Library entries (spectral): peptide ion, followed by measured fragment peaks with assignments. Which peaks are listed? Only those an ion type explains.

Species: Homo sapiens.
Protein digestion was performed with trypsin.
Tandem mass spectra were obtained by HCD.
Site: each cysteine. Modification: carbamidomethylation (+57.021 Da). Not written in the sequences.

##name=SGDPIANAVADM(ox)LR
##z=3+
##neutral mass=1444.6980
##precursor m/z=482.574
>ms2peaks
x:621.30, i:999, assignment:y5
x:557.31, i:779, assignment:y5-CH4SO
x:183.15, i:246, assignment:internal-PI-CO
x:550.27, i:243, assignment:y4
x:726.34, i:232, assignment:b8
x:655.31, i:226, assignment:b7
x:720.37, i:222, assignment:y6
x:371.24, i:215, assignment:y3-CH4SO
x:260.09, i:177, assignment:b3
x:709.32, i:173, assignment:b8-NH3
x:486.27, i:165, assignment:y4-CH4SO
x:470.23, i:153, assignment:b5
x:541.26, i:153, assignment:b6
x:145.06, i:148, assignment:b2
x:435.24, i:137, assignment:y3
x:211.14, i:136, assignment:internal-PI
x:467.26, i:129, assignment:internal-PIANA
x:282.18, i:105, assignment:internal-PIA
x:186.09, i:101, assignment:internal-AN
x:638.28, i:92, assignment:b7-NH3
x:175.12, i:84, assignment:y1
x:396.23, i:77, assignment:internal-PIAN
x:791.41, i:72, assignment:y7
x:357.14, i:69, assignment:b4
x:912.49, i:65, assignment:y9-CH4SO
x:976.49, i:59, assignment:y9
x:288.20, i:58, assignment:y2
x:117.07, i:55, assignment:a2
x:158.09, i:48, assignment:y1-NH3
x:905.45, i:45, assignment:y8
x:442.23, i:43, assignment:a5
x:257.12, i:43, assignment:internal-ANA
x:841.45, i:40, assignment:y8-CH4SO
x:727.42, i:39, assignment:y7-CH4SO
Conf.: 99%

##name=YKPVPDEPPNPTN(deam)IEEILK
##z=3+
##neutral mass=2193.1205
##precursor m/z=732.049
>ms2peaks
x:129.10, i:999, assignment:y1-H2O
x:1057.58, i:970, assignment:y9
x:859.48, i:803, assignment:y7
x:529.30, i:631, assignment:y9²⁺
x:683.37, i:558, assignment:y12²⁺
x:650.28, i:514, assignment:internal-PDEPPN
x:292.17, i:498, assignment:b2
x:1137.55, i:446, assignment:b10
x:342.13, i:441, assignment:internal-PDE
x:309.16, i:422, assignment:internal-PPN
x:829.41, i:383, assignment:b7
x:169.13, i:239, assignment:internal-PV-CO
x:136.08, i:214, assignment:imm. Y
x:212.10, i:207, assignment:internal-PN
x:147.11, i:200, assignment:y1
x:1039.57, i:191, assignment:y9-H2O
x:960.53, i:189, assignment:y8
x:197.13, i:156, assignment:internal-PV
x:631.36, i:151, assignment:y5
x:675.36, i:151, assignment:y12-NH3²⁺+i
x:853.93, i:150, assignment:y15²⁺
x:488.28, i:146, assignment:b4
x:199.11, i:142, assignment:internal-PT
x:674.85, i:140, assignment:y12-NH3²⁺
x:471.26, i:128, assignment:b4-NH3
x:171.11, i:115, assignment:internal-PT-CO
x:187.15, i:114, assignment:y3²⁺
x:213.09, i:112, assignment:internal-PD
Conf.: 99%

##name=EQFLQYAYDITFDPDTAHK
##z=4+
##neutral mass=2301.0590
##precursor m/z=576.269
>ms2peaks
x:136.08, i:999, assignment:imm. Y
x:668.33, i:594, assignment:y6
x:387.17, i:341, assignment:b3-H2O
x:120.08, i:325, assignment:imm. F
x:240.10, i:189, assignment:b2-H2O
x:500.25, i:170, assignment:b4-H2O
x:783.36, i:165, assignment:y7
x:279.10, i:147, assignment:internal-YD
x:1031.48, i:147, assignment:y9
x:207.11, i:140, assignment:internal-YA-CO
x:930.44, i:126, assignment:y8
x:646.32, i:123, assignment:b5
x:266.16, i:119, assignment:y2-H2O
x:284.17, i:107, assignment:y2
x:650.32, i:93, assignment:y6-H2O
x:456.25, i:90, assignment:y4
x:334.67, i:89, assignment:y6²⁺
x:235.11, i:79, assignment:internal-YA
x:364.15, i:76, assignment:internal-TFD
x:258.11, i:68, assignment:b2
x:405.18, i:68, assignment:b3
x:522.23, i:43, assignment:internal-PDTAH
x:389.22, i:42, assignment:internal-QFL
x:350.13, i:42, assignment:internal-AYD
x:628.31, i:41, assignment:b5-H2O
x:251.10, i:40, assignment:internal-YD-CO
x:110.07, i:40, assignment:imm. H
x:809.38, i:39, assignment:b6
Conf.: 99%